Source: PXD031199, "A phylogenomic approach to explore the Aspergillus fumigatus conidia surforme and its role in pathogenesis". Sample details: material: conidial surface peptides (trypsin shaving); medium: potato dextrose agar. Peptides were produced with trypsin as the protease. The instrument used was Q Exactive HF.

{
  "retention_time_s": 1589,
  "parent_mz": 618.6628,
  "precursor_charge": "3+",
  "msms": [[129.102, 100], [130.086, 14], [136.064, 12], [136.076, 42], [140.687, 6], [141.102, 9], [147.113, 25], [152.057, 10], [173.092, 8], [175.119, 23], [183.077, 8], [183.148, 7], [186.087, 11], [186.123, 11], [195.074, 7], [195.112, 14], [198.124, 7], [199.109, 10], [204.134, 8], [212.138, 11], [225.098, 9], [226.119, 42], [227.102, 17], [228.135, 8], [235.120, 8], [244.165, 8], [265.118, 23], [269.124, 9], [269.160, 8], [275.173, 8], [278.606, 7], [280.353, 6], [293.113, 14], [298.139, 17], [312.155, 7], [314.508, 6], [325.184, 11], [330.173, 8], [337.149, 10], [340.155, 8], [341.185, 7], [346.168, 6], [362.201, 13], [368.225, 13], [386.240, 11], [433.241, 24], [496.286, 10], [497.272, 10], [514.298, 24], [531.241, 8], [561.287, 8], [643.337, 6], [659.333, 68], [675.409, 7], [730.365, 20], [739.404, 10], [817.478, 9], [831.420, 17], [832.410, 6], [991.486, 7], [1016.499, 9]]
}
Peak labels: 147.11 is y1; 275.17 is y3; 362.20 is y4; 433.24 is y5; 659.33 is y7; 330.17 is y7++; 730.37 is y8; 831.42 is y9; 1016.50 is y11; 386.24 is b4; 514.30 is b5; 739.40 is b7; 129.10 is y1-H2O; 130.09 is y1-NH3; 173.09 is y4-NH3++; 269.16 is b3-H2O; 368.23 is b4-H2O; 496.29 is b5-H2O; 497.27 is b5-NH3; 298.14 is int(APE); 325.18 is int(VQP)
Best candidate: GTKVQPQVGQTAPEASGAK
Posterior probability: 99%
Chemical formula: C78H132N24O28
Theoretical neutral mass: 1852.9643 Da
Error: +1.2 ppm
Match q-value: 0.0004
Specificity: one end was not made by the enzyme